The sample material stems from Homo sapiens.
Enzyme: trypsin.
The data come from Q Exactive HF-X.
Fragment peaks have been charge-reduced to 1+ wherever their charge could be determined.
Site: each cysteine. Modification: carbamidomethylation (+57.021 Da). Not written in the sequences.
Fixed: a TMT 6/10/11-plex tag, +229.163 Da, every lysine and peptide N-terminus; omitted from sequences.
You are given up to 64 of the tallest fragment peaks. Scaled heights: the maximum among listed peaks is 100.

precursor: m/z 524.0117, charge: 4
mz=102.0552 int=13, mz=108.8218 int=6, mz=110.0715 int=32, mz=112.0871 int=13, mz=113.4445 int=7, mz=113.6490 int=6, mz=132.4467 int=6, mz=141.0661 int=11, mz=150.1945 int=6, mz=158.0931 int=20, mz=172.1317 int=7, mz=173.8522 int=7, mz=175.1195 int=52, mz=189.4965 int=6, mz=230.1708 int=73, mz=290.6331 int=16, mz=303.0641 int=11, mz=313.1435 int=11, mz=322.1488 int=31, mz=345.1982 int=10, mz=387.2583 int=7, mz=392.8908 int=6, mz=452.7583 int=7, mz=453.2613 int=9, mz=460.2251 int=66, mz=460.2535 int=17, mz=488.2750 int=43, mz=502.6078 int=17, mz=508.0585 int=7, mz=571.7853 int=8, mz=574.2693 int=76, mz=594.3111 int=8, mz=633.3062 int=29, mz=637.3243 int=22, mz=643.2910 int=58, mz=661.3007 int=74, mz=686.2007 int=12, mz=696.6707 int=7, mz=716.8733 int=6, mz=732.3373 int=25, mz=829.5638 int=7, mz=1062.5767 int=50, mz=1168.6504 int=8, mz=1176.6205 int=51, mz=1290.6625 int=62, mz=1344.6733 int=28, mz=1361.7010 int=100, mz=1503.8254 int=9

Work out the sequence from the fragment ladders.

At charge 4+, a precursor m/z of 524.0117 gives a neutral mass of 2092.018 Da.

y series, read from the C-terminus, beginning at water plus a proton (19.018):
y1 175.1195: +156.1017 = R
y? 1062.5767: +887.4572 = a gap (residues unknown)
y? 1176.6205: +114.0438 = N
y? 1290.6625: +114.0420 = N
y? 1361.7010: +71.0385 = A
The whole peptide (MH+) lies 731.32 above the last y ion, matching a gap (residues unknown)

Reading the b ions from the N-terminus, with a proton (1.007) as the start:
b1 345.1982: +344.1909 = D with the terminal +229.16
b2 460.2251: +115.0269 = D
b3 574.2693: +114.0442 = N
b4 661.3007: +87.0314 = S
b5 732.3373: +71.0366 = A

These singly charged ions give only part of the sequence: DDNSAANN<887.4572>R.

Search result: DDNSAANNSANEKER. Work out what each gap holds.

The gap of 887.4572 is SANEK(tmt)E, calculated 887.455.
Peptide mass: 2092.019 Da (calculated).

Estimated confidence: confident
Fragment assignments: 1361.7010 = y10, 574.2693 = b3, 661.3007 = b4, 230.1708 = whole tag, 460.2251 = b2, 1290.6625 = y9, 643.2910 = b4-18, 175.1195 = y1, 1176.6205 = y8, 1062.5767 = y7, 488.2750 = y6^2, 633.3062 = a4, 1344.6733 = y10-17, 732.3373 = b5, 637.3243 = y9-17^2, 158.0931 = y1-17, 112.0871 = Imm-R-17, 102.0552 = Imm-E, 345.1982 = b1, 452.7583 = y5^2, 716.8733 = y11^2